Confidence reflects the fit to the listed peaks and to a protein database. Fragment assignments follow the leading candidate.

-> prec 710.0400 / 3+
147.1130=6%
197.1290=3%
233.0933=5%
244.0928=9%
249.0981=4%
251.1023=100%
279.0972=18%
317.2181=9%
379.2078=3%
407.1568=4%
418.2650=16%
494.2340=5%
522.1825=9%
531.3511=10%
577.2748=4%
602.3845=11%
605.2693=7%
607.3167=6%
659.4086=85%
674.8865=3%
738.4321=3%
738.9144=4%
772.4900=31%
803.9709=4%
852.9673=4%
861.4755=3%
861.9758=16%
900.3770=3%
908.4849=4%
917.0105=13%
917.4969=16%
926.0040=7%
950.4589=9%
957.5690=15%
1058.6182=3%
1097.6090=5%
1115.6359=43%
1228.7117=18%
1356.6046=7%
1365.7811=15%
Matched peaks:
147.1130  y1
244.0928  int(QD)
251.1023  a2
279.0972  b2
317.2181  y3
379.2078  int(IQH)
407.1568  b3
418.2650  y4
494.2340  int(DIQH)
522.1825  b4
531.3511  y5
577.2748  b10-18^2+
602.3845  y6
659.4086  y7
674.8865  y14-17^2+
738.9144  y15-17^2+
772.4900  y8
803.9709  y16^2+
852.9673  y17-17^2+
861.4755  y17^2+
900.3770  b7
957.5690  y10
1058.6182  y11
1115.6359  y12
1228.7117  y13
1356.6046  b12
1365.7811  y14
Best hit: DYQDIQHLGTGQIGALTGLK (prob. 99%)
Modifications: none
Formula: C93H150N26O31
Calculated monoisotopic mass: 2127.0960 Da
Mass error: +1.0 ppm
Share of listed intensity explained: 82%
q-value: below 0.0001
Protein: Tr-type G domain-containing protein (SMACR_07367, A0A8S8ZKA0)
Location: 440-459
Protein's organism: Sordaria macrospora
Order taken from the database: D1-Y2, I5-Q6, G11-Q12, G18-L19

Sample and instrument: Source organism: Sordaria macrospora. Sample details: strain: R19027 (wild type); genotype: wild type; genome: PRJNA391581; material: mycelium; time: 7 days; medium: BMM liquid medium; method: trypsin digestion, pH 8. Protease: trypsin.